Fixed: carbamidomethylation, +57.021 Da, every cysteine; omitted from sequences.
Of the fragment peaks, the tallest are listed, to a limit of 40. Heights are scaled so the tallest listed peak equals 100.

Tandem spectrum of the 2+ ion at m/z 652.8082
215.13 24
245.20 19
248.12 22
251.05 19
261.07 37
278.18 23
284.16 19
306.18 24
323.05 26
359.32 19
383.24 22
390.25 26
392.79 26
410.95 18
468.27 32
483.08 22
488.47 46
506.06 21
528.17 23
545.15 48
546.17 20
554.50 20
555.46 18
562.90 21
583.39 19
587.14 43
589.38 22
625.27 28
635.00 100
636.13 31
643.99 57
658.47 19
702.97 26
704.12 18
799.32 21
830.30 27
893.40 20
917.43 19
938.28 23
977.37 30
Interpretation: NGTDSGDIGLNNK (almost certain)
Modifications: none
Formula: C51H85N17O23
Calculated monoisotopic mass: 1303.6004 Da
Cleavages seen: 6 of 12
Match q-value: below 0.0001
From protein: Maltodextrin-binding protein MdxE (mdxE, O06989)
Residues: 208-220
Protein's organism: Bacillus subtilis
Neutral mass: 1303.602 Da
Ions assigned: 261.07: y_2, 488.47: y_4, 545.15: y_5, 658.47: y_6, 830.30: y_8, 917.43: y_9, 528.17: y_5-17, 799.32: b_9-18, 245.20: a_3, 643.99: parent-18^2+, 546.17: y_5 M+1

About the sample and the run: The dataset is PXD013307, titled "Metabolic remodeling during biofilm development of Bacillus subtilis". Material from Bacillus subtilis subsp. subtilis NCIB 3610 = ATCC 6051 = DSM 10 was analysed. Protein digestion was performed with trypsin. Fragmentation method: HCD. Low-resolution MS/MS; allow 0.5 m/z on fragment masses.